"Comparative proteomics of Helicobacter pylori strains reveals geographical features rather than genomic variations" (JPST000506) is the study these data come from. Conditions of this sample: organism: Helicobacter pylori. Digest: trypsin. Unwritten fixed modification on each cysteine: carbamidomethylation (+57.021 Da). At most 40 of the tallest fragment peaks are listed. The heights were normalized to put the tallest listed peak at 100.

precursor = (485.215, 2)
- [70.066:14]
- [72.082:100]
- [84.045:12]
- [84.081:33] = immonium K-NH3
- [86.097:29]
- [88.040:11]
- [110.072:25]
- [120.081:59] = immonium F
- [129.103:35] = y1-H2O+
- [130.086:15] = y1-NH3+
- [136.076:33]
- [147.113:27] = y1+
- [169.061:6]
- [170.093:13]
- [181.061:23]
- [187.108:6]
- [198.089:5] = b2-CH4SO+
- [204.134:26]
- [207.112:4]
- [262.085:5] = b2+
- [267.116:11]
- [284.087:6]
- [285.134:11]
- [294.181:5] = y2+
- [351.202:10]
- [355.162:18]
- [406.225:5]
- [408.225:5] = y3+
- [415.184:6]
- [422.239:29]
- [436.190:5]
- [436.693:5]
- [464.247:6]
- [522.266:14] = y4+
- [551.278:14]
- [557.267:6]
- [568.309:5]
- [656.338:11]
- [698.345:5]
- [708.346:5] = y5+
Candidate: NM(+15.99)WNNFK (very high, 99%)
Elemental formula: C43H60N12O12S
Calculated monoisotopic mass: 968.4174 Da
Matched intensity: 31%
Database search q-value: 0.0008
Residues the ladder does not order: N1-M2